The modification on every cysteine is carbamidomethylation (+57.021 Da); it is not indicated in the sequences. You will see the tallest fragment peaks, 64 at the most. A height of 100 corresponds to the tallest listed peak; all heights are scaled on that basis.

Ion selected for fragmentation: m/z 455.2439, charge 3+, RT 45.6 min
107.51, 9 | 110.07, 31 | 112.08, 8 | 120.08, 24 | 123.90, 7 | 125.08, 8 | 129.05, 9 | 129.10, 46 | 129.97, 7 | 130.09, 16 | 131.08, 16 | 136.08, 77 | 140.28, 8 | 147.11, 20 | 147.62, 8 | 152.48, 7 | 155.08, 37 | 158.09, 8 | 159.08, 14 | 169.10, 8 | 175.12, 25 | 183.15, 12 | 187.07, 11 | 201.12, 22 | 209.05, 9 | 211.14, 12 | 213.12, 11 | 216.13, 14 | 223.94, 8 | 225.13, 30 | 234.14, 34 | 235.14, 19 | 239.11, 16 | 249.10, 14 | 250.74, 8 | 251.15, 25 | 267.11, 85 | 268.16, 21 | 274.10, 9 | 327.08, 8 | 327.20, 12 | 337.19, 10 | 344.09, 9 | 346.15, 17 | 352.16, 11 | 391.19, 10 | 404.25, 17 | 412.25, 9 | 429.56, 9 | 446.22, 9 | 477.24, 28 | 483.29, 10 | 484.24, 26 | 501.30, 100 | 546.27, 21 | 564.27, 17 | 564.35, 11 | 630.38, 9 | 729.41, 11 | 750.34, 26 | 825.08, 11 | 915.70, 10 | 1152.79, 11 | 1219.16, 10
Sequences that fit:
1) HEPISADLPGLSK [0.99]
PTMs: none
Chemical formula: C60H98N16O20
Error: -3.3 ppm
Intensity explained: 62%
Bond coverage: 9 of 12
Protein's organism: Nitrospira moscoviensis
Measured neutral mass: 1362.710 Da
Fragment annotation: y1 (147.11); y2 (234.14); y4 (404.25); y5 (501.30); y5++ (251.15); y7 (729.41); b2 (267.11); b4 (477.24); b5 (564.27); b7 (750.34); y1-H2O (129.10); y1-NH3 (130.09); y2-H2O (216.13); y5-H2O (483.29); b2-H2O (249.10); b3-H2O (346.15); b5-H2O (546.27); a2 (239.11); int SA-CO (131.08); int PG (155.08); int SA (159.08); int PI-CO (183.15); int AD (187.07); int IS (201.12); int PI (211.14); int LPG (268.16); int SAD (274.10); int PISAD (484.24); imm H (110.07)

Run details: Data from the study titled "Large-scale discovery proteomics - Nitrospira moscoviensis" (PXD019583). organism=Nitrospira moscoviensis. Peptides were produced with trypsin as the protease. Measured on Q Exactive.